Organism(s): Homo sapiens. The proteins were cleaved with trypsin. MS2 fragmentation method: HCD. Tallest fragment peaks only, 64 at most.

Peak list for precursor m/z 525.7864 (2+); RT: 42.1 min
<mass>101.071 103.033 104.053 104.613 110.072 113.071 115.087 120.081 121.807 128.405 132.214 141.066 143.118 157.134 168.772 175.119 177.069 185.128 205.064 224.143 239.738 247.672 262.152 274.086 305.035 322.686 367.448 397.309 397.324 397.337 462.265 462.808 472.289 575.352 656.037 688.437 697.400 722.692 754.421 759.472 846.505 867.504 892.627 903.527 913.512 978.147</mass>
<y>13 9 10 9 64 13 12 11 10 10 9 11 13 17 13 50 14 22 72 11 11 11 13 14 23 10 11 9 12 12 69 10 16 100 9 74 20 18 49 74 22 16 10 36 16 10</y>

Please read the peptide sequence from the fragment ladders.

The neutral mass is 1049.558 Da for the 2+ precursor at m/z 525.7864.

y ladder from the C-terminus, baseline water + proton = 19.018:
y1 175.119: +156.101 = R
y2 262.152: +87.033 = S
y4 462.265: +200.113 = a gap that could be L/I + S, or T + V
y5 575.352: +113.087 = L/I
y6 688.437: +113.085 = L/I
y7 759.472: +71.035 = A
y8 846.505: +87.033 = S
y9 903.527: +57.022 = G
From the last y ion to the intact peptide (MH+): 147.04 = M(+15.99)

Partial sequence: M[+15.9949]GSALL<gap 200.113>SR. L is written for L/I.

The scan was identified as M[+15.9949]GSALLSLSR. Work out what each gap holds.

The gap of 200.113 is SL, calculated 200.116.
Its calculated mass is 1049.554 Da, and the precursor gives 1049.558.

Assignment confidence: 0.99
Ion assignments: 104.053 is immonium M; 141.066 is b2-CH4SO; 157.134 is int(AL-CO); 175.119 is y1; 177.069 is a2; 185.128 is int(AL); 205.064 is b2; 262.152 is y2; 274.086 is b3-H2O; 462.265 is y4; 575.352 is y5; 688.437 is y6; 759.472 is y7; 846.505 is y8; 903.527 is y9